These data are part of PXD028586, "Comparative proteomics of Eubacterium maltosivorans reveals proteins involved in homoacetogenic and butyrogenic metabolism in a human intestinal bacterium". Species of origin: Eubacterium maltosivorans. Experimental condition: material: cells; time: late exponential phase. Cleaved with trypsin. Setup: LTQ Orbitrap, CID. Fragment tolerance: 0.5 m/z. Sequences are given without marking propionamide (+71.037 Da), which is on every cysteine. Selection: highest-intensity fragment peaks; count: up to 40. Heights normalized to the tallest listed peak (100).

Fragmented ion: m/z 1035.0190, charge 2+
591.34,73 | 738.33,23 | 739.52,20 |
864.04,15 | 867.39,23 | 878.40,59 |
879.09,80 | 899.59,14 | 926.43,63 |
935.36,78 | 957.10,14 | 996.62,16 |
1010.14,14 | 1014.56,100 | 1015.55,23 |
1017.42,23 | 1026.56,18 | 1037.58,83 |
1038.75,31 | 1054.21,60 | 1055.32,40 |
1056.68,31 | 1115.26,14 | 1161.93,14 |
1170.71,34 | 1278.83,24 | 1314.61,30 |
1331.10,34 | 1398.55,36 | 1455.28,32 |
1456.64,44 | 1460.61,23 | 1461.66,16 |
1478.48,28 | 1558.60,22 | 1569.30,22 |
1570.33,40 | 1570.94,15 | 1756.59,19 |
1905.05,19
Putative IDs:
- TVIWNGPMGVFEFPEFAK 0.99
Molecular formula: C100H141N21O25S | Error: +5.1 ppm | Matched intensity: 43% | Cleavages seen: 8 of 17 | Species: Eubacterium maltosivorans | Observed mass: 2068.023 Da
Peaks accounted for:
- y8, 1014.56
- y16 2+, 935.36
- y5, 591.34
- y15 2+, 878.40
- y12, 1398.55
- y10, 1170.71
- b12-NH3, 1314.61
- b13, 1478.48
- y7, 867.39
- y8 isotope, 1015.55
- y6, 738.33
- b13-H2O, 1460.61
- b14-NH3, 1558.60
- b17-H2O, 1905.05
- b8, 899.59